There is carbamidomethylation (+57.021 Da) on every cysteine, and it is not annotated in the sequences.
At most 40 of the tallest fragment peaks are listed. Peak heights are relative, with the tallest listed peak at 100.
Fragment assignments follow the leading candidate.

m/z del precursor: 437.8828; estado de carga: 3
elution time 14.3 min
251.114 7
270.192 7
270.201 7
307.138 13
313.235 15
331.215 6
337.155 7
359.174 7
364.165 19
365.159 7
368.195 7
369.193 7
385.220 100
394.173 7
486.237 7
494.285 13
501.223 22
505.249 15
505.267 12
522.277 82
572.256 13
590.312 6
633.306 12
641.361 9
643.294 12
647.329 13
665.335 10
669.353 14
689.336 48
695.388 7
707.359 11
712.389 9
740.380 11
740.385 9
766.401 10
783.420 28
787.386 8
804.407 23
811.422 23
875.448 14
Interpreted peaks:
ion	m/z
y4^2+	251.114
b2	270.192
y2	307.138
y3	364.165
b3-17	368.195
b3	385.220
a4	494.285
y4	501.223
b4-17	505.249
b4	522.277
y5	572.256
y6	643.294
b5	669.353
a6	712.389
b6	740.385
a7	783.420
b7	811.422
Suggested sequence: RLDHFAAHGCK (99%)
Mods: only the fixed ones | Molecular formula: C56H86N20O15S | Explained intensity: 60% | Bonds covered: 8 of 10 | Observed mass: 1310.627 Da

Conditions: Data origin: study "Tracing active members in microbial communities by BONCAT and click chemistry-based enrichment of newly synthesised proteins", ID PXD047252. The study covers Saccharomyces cerevisiae and Escherichia coli str. K-12 substr. W3110. Sample details: extract: newly synthesised protein eluate (amino acid-blocked streptavidin beads). Peptides were produced with trypsin as the protease. Instrument = Bruker Daltonics timsTOF series.